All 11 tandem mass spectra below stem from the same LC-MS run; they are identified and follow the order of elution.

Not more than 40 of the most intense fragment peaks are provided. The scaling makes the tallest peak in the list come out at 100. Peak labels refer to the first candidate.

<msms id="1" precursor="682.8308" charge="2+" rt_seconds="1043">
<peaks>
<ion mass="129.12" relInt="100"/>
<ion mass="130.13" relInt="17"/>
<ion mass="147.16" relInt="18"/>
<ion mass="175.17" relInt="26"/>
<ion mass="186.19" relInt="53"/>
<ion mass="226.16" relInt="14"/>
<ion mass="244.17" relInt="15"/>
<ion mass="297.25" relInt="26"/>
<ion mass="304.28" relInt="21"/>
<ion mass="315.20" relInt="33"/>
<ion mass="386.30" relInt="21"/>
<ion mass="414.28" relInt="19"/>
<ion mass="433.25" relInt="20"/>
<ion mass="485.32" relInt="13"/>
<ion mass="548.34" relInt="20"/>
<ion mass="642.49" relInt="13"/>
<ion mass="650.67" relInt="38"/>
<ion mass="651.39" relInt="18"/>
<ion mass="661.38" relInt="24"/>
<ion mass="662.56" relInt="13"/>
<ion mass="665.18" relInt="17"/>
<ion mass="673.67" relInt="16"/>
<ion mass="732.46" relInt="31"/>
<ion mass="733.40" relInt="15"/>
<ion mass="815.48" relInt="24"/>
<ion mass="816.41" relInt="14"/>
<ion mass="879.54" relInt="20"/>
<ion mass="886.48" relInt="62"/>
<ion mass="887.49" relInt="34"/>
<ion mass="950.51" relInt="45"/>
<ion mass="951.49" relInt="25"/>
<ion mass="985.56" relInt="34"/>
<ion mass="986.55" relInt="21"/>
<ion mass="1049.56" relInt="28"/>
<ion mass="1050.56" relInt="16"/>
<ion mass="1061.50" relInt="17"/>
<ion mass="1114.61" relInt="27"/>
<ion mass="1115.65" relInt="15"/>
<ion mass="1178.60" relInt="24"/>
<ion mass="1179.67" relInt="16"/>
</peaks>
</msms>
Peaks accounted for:
y1 175.17
b2 186.19
b3-H2O 297.25
y2 304.28
b3 315.20
a4 386.30
b4 414.28
y3 433.25
b5 485.32
y4 548.34
y5 661.38
y5 iso1 662.56
precursor-H2O++ 673.67
y6 732.46
y6 iso1 733.40
y7 879.54
y8 950.51
y8 iso1 951.49
y9 1049.56
y9 iso1 1050.56
y10 1178.60
y10 iso1 1179.67
Candidates, best first:
* GKEVAM[+15.9949]ALDEER at M+1 [99%]
Taxon: Exaiptasia diaphana; Neutral mass: 1363.647 Da (M+1 peak)

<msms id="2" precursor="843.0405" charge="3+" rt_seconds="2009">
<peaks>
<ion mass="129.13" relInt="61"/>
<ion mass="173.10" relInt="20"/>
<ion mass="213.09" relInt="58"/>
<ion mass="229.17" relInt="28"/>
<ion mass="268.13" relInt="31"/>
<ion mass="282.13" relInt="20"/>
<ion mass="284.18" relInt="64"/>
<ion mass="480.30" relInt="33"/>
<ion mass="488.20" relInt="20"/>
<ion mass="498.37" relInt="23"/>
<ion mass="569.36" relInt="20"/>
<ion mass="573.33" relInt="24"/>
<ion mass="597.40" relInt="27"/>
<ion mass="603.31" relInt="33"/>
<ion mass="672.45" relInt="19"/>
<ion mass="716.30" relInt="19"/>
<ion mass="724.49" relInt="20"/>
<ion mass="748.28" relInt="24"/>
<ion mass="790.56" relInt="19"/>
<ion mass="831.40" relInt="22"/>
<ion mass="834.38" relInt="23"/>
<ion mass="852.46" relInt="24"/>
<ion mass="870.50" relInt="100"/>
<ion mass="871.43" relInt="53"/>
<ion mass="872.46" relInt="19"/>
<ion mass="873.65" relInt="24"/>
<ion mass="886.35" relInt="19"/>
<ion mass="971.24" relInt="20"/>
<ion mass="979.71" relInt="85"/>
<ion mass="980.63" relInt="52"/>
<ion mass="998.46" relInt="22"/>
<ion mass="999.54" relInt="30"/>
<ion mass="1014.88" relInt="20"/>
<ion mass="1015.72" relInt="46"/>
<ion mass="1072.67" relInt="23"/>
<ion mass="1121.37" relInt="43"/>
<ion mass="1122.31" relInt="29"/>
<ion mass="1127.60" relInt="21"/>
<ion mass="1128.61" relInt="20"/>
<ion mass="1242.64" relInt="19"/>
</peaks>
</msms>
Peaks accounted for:
y1-H2O 129.13
b2 173.10
y2 284.18
b5-H2O 480.30
b5 498.37
b6 569.36
y4 573.33
y5 672.45
y7-H2O 852.46
y7 870.50
y7 iso1 871.43
y14++ 873.65
y16++ 979.71
y8 998.46
y17++ 1014.88
y18++ 1072.67
y19++ 1121.37
y9 1127.60
y10 1242.64
Candidates, best first:
* ATLPDAPDC[+57.0215]DDIDEKPTVC[+57.0215]EHK at M+1 [99%]
Taxon: Exaiptasia diaphana; Neutral mass: 2526.100 Da (M+1 peak)

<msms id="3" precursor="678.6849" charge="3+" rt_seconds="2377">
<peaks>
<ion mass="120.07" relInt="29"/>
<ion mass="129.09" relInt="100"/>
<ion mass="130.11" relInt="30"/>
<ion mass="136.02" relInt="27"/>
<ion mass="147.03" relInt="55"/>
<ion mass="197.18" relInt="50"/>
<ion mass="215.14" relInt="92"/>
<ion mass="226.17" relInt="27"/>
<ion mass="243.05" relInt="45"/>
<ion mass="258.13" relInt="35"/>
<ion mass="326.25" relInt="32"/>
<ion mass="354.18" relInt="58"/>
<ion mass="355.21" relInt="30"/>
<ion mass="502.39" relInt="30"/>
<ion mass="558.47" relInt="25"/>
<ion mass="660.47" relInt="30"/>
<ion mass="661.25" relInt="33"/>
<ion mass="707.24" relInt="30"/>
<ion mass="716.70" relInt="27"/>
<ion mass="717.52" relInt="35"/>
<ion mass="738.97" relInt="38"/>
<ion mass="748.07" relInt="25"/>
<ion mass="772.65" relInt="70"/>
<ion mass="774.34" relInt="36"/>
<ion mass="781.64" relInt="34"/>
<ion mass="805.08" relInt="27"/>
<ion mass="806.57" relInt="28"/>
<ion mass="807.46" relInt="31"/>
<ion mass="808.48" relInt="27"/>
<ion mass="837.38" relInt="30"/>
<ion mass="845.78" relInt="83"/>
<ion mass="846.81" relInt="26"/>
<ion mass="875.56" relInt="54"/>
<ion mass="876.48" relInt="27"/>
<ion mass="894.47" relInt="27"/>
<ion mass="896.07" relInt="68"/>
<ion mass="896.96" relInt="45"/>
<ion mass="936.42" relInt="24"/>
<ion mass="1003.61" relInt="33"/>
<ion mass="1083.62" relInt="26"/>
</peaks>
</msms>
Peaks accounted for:
y1-H2O 129.09
y1 147.03
a2 215.14
b2 243.05
y9++ 502.39
y13++ 716.70
y7 774.34
y15++ 845.78
y8 875.56
y8 iso1 876.48
y16++ 896.07
y9 1003.61
Candidates, best first:
* ELTEQNDSLKTTVQGLEK at M+1 [90%]
Neutral mass: 2033.033 Da (M+1 peak)

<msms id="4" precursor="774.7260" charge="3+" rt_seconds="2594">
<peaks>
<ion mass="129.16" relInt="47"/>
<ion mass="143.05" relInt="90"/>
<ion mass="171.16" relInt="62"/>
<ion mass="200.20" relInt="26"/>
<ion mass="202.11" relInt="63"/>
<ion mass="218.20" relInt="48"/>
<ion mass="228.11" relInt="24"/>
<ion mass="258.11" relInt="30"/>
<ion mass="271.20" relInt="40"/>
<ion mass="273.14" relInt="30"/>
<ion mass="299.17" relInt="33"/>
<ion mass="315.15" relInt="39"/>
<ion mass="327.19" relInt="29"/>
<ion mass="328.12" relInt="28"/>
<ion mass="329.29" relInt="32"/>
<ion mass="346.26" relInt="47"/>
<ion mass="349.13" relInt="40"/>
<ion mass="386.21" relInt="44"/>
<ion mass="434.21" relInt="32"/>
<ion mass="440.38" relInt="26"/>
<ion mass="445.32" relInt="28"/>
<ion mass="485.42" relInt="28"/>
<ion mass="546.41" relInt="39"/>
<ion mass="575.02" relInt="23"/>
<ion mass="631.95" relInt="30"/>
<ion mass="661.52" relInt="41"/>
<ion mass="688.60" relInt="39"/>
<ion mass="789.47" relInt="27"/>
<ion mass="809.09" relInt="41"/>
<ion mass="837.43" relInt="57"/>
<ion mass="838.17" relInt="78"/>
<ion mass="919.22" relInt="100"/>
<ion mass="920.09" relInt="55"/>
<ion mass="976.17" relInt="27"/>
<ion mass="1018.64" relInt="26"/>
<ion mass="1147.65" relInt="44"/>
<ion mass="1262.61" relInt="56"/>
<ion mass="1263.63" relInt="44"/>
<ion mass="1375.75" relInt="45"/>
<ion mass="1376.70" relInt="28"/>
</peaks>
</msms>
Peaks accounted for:
y1-H2O 129.16
a2 143.05
b2 171.16
y2-H2O 200.20
y2 218.20
b3 258.11
y3-NH3 329.29
y3 346.26
y4 445.32
b5 485.42
y5 546.41
y11++ 631.95
y6 661.52
y12++ 688.60
y7 789.47
y15++ 809.09
y16++ 837.43
y17++ 919.22
y9 1018.64
y10 1147.65
y11 1262.61
y11 iso1 1263.63
y12 1375.75
y12 iso1 1376.70
Candidates, best first:
* VASNLYGAGILDENDKDTVQAK at M+1 [99%]
Neutral mass: 2321.156 Da (M+1 peak)

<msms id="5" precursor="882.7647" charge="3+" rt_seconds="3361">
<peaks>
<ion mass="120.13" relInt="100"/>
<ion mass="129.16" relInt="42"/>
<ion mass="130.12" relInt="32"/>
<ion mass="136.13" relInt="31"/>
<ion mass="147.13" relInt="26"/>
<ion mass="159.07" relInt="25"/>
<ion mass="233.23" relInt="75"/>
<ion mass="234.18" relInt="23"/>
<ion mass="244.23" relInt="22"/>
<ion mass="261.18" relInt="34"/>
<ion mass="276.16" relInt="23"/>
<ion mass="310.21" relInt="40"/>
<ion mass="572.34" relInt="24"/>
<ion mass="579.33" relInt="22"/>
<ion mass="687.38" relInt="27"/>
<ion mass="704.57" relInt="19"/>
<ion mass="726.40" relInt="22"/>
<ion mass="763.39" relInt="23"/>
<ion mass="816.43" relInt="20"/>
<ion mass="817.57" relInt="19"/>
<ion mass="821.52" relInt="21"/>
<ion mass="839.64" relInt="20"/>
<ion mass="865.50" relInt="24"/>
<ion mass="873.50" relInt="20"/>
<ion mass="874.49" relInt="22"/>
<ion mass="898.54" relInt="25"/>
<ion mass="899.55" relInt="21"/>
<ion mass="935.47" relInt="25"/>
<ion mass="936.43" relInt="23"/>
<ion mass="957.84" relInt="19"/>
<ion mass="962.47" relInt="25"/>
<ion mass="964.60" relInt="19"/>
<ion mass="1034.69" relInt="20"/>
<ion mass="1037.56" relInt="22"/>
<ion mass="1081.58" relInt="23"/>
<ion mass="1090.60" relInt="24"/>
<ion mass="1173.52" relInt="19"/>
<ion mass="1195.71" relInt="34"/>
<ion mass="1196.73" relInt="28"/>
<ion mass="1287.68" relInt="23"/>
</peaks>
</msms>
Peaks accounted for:
Imm-F 120.13
y1-H2O 129.16
Imm-Y 136.13
y1 147.13
a2 233.23
b2 261.18
y2 310.21
y4 572.34
y5 687.38
b7 726.40
b8-H2O 821.52
b8 or y13++ 839.64
y7 962.47
b19++ 1037.56
b11 1081.58
y8 1090.60
b12 1195.71
b12 iso1 1196.73
Candidates, best first:
* FLTAGVHLGANNVNFQM[+15.9949]QDYVYK at M+1 [98%]
Taxon: Exaiptasia diaphana; Neutral mass: 2645.272 Da (M+1 peak)

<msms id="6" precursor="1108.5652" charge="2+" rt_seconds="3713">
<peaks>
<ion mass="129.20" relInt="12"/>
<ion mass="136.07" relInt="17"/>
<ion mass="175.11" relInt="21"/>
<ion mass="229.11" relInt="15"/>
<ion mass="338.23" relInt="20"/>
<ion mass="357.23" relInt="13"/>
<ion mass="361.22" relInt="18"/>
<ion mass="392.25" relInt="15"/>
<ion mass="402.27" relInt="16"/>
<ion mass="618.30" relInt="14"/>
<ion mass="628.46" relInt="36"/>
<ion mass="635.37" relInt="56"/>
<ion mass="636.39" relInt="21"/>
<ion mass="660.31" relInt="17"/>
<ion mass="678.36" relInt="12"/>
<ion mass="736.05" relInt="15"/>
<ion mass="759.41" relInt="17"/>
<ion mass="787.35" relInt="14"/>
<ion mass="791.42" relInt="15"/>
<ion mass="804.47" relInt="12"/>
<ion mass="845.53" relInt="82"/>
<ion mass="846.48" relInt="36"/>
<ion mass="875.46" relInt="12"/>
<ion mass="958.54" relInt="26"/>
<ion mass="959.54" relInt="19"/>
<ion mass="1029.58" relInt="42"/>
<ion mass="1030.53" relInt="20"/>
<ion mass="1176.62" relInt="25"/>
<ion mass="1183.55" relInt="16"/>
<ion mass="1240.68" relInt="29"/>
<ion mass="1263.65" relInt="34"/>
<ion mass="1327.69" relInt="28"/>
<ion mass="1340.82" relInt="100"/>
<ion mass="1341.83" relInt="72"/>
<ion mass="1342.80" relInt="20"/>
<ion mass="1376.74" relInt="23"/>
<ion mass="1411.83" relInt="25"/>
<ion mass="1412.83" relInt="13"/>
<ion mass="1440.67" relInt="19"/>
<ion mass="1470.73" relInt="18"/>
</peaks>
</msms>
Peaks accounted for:
Imm-Y 136.07
b2 or y1 175.11
y2 338.23
y5-NH3 618.30
y5 635.37
y5 iso1 636.39
b7-NH3 787.35
b7 804.47
y7 845.53
y7 iso1 846.48
b8 875.46
y8 958.54
y8 iso1 959.54
y9 1029.58
y9 iso1 1030.53
b12-NH3 1240.68
y12 1340.82
y12 iso1 1341.83
y13 1411.83
y13 iso1 1412.83
Candidates, best first:
* SSC[+57.0215]LNNQAPTIALPIPAEYR at M+1 [90%]
Taxon: Exaiptasia diaphana; Neutral mass: 2215.116 Da (M+1 peak)

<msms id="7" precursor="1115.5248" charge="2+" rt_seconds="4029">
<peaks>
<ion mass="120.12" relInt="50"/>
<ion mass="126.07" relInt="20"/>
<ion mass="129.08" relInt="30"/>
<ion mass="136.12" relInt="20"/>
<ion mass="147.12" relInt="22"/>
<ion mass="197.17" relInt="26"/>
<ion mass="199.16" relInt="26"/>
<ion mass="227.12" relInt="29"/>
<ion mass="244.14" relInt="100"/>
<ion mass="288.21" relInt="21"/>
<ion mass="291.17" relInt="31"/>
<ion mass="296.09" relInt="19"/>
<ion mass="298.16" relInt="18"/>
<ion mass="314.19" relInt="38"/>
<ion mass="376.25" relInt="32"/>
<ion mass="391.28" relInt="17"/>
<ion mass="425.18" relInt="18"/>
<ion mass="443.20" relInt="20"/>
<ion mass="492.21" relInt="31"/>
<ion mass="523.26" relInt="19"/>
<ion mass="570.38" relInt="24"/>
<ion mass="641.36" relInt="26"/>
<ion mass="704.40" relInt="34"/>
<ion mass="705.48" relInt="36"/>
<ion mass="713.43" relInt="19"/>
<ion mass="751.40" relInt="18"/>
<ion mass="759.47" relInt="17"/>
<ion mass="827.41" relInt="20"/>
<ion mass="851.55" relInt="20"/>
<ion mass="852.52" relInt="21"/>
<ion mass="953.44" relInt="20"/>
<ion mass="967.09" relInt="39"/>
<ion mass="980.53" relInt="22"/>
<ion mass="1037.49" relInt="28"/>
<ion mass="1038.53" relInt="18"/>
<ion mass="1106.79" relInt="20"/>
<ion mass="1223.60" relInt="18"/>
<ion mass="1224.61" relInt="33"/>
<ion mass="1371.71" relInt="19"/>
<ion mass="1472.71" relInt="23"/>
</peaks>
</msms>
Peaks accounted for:
Imm-F 120.12
y1-H2O 129.08
y1 147.12
b2 197.17
y2-NH3 227.12
y2 244.14
b3 298.16
y3 391.28
y4 492.21
y6 704.40
y7 851.55
y8 980.53
y9 1037.49
y9 iso1 1038.53
precursor-NH3++ 1106.79
y11 1223.60
Candidates, best first:
* VPTPESFTFGEGEFPDTFPK at M+1 [99%]
Taxon: Exaiptasia diaphana; Neutral mass: 2229.035 Da (M+1 peak)

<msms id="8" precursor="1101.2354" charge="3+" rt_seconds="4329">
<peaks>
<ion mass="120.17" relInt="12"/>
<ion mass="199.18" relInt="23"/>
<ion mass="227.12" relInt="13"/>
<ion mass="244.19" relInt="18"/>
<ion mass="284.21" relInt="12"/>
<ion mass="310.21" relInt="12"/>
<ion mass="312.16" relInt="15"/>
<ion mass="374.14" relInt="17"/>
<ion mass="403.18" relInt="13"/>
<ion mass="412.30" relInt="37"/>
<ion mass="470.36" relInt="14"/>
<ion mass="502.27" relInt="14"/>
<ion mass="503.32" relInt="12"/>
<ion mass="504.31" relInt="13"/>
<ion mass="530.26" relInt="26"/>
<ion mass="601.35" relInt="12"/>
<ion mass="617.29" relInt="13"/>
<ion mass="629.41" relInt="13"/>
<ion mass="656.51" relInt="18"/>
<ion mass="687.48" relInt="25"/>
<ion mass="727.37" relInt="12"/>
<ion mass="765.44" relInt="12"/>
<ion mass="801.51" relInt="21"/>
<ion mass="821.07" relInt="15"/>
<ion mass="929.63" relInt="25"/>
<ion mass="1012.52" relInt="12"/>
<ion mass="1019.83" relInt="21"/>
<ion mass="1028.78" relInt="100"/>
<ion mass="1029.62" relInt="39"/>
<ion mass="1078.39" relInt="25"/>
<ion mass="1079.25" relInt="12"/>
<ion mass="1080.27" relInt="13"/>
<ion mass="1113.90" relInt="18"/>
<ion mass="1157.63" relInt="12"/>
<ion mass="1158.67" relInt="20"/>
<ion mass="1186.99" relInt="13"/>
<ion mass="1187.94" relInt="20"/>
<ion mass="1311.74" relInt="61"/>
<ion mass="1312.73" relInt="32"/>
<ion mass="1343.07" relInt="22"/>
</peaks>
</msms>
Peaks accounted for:
Imm-F 120.17
a2 199.18
b2 227.12
y2-H2O 244.19
b4 470.36
b5 617.29
y12++ 656.51
y6 687.48
y7 801.51
y8 929.63
y20++ 1028.78
y21++ 1078.39
y22++ 1113.90
b23++ or y23++ 1186.99
y12 1311.74
y12 iso1 1312.73
y26++ 1343.07
Candidates, best first:
* LLQDM[+15.9949]PDVFAVPTAFGGTLPDGIKNPLNTSR at M+1 [90%]
Taxon: Exaiptasia diaphana; Neutral mass: 3300.684 Da (M+1 peak)

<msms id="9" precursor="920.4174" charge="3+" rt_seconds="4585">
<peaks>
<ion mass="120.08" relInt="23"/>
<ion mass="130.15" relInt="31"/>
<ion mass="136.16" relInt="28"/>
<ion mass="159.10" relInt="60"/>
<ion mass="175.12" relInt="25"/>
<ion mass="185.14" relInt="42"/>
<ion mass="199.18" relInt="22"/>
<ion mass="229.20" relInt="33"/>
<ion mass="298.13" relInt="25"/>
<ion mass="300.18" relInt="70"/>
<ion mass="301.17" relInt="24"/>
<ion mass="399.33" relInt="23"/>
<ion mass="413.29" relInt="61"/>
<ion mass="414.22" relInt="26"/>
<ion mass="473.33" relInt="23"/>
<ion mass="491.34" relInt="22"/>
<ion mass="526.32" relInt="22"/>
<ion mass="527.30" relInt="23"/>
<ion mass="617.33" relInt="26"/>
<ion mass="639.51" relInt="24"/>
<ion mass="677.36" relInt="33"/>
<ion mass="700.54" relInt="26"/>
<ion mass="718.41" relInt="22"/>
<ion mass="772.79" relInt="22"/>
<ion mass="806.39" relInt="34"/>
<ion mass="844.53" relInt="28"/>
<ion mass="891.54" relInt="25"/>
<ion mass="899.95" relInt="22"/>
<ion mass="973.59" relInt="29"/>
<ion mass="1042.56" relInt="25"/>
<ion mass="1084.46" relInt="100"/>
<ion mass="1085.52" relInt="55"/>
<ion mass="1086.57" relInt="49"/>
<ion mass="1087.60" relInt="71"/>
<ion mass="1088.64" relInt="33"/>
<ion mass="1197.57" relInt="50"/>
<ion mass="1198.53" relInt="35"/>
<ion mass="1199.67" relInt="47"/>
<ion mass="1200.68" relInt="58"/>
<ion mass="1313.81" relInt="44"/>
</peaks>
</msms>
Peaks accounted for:
Imm-F 120.08
Imm-Y 136.16
Imm-W 159.10
y4-H2O 473.33
y4 491.34
y6 677.36
b6-H2O 700.54
b6 718.41
b13-H2O++ or b13-NH3++ 772.79
y7 806.39
y9 1084.46
y9 iso1 1085.52
y10 1197.57
y10 iso1 1198.53
Candidates, best first:
* EKFEAILDDAENWLYDEGEEQSK at M+1 [90%]
Taxon: Exaiptasia diaphana; Neutral mass: 2758.230 Da (M+1 peak)

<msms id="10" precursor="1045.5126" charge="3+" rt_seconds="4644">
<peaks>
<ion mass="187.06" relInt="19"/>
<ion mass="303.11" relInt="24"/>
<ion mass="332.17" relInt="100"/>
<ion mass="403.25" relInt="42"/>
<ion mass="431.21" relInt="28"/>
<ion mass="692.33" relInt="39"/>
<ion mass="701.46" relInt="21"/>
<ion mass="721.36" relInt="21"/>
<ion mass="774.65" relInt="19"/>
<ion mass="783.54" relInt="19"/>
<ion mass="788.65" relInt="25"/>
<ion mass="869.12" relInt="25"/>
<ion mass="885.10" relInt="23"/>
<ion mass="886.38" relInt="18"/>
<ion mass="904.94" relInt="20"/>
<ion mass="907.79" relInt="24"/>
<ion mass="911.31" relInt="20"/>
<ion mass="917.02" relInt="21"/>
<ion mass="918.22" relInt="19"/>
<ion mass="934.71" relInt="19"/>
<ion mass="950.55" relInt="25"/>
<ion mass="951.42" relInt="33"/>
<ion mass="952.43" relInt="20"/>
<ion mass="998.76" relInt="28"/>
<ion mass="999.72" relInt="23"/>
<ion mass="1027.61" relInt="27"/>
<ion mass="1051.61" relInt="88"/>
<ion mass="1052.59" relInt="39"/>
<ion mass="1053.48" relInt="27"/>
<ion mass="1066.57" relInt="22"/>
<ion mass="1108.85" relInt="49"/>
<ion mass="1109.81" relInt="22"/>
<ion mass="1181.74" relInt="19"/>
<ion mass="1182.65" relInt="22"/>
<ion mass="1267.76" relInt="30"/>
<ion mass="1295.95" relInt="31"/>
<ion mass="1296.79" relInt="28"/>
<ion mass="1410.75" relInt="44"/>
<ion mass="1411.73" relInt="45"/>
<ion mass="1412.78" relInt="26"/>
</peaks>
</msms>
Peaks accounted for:
y3 303.11
b3 332.17
a4 403.25
b4 431.21
y20+++ 701.46
y7 721.36
y22+++ 788.65
b18++ 911.31
y17++ 917.02
y9 950.55
y20++ 1051.61
y21++ 1108.85
y25++ 1295.95
y13 1410.75
y13 iso1 1411.73
Candidates, best first:
* TDDVLGGLFNPGDGHIDPYSLTQAYAIGAR at M+1 [85%]
* other [15%]
Taxon: Exaiptasia diaphana; Neutral mass: 3133.516 Da (M+1 peak)

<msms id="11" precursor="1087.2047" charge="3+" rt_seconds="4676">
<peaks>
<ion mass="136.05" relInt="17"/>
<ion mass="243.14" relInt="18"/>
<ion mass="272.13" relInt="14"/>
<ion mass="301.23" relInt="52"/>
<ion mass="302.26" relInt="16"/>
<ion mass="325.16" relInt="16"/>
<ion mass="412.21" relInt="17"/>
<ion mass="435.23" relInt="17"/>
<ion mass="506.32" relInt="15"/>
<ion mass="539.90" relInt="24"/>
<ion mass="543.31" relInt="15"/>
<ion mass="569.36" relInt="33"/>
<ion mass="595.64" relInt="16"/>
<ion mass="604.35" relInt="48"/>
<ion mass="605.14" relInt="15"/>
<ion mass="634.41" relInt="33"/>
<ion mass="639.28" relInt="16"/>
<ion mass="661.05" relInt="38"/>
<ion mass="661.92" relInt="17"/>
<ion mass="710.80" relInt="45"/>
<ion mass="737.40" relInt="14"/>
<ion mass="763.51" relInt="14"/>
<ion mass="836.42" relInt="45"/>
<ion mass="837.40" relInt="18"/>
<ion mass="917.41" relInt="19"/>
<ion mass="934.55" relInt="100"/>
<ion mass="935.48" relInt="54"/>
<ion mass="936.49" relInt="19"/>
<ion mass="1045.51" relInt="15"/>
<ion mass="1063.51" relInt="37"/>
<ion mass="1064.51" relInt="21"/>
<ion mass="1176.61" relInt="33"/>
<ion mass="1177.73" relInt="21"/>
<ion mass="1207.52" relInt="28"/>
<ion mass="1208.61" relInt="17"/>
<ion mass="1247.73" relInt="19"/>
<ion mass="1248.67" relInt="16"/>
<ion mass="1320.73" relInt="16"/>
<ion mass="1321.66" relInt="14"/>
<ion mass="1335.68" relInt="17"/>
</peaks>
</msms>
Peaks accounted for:
Imm-Y 136.05
y5++ 272.13
y3 301.23
b3 325.16
y4-NH3 or a4 412.21
b10++ 539.90
y5 543.31
b5 569.36
b11++ 604.35
b12++ 661.05
b7 737.40
b8 836.42
y7 837.40
y8-NH3 917.41
y8 934.55
y8 iso1 935.48
y9-H2O 1045.51
y9 1063.51
y9 iso1 1064.51
y10 1176.61
y10 iso1 1177.73
b11 1207.52
b11 iso1 1208.61
y11 1247.73
y11 iso1 1248.67
b12 1320.73
b12 iso1 1321.66
Candidates, best first:
* NPIDEPAVNQELVYGVDASAIEPFFNQPGK at M+1 [90%]
Taxon: Exaiptasia diaphana; Neutral mass: 3258.592 Da (M+1 peak)

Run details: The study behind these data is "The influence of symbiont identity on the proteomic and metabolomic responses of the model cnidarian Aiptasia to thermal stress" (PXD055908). organism=Exaiptasia diaphana. Sample details: material: host tissue fraction (symbionts removed). Protein digestion was performed with trypsin. Instrument and fragmentation method: Orbitrap Fusion Lumos, HCD. Low-resolution MS/MS; allow 0.5 m/z on fragment masses.